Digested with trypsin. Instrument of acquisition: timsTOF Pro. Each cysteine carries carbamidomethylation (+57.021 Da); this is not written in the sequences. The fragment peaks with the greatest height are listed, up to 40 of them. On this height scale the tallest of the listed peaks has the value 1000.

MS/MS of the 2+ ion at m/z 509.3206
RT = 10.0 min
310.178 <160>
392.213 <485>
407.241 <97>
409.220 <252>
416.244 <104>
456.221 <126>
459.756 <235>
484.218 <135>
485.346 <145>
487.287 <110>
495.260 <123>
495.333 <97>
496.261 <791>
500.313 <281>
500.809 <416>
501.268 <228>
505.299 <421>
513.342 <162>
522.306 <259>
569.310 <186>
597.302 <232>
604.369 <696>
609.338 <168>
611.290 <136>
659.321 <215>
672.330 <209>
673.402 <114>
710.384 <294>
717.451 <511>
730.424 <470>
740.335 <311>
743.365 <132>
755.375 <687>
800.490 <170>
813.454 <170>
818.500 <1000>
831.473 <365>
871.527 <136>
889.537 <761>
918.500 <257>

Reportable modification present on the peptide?
No, none.

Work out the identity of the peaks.
392.213 (y4); 505.299 (y5); 604.369 (y6); 717.451 (y7); 818.500 (y8); 889.537 (y9); 513.342 (b5); 871.527 (b9); 487.287 (y5-H2O); 800.490 (y8-H2O); 495.333 (b5-H2O); 485.346 (a5); 500.313 (prec-H2O^2+); 500.809 (prec-NH3^2+)

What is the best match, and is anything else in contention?
KATIVITGSK (confidence 0.99)

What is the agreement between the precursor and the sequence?
The error is +3.6 ppm relative to the theoretical m/z of 509.3188.

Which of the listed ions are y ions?
y4, y5, y6, y7, y8 and y9.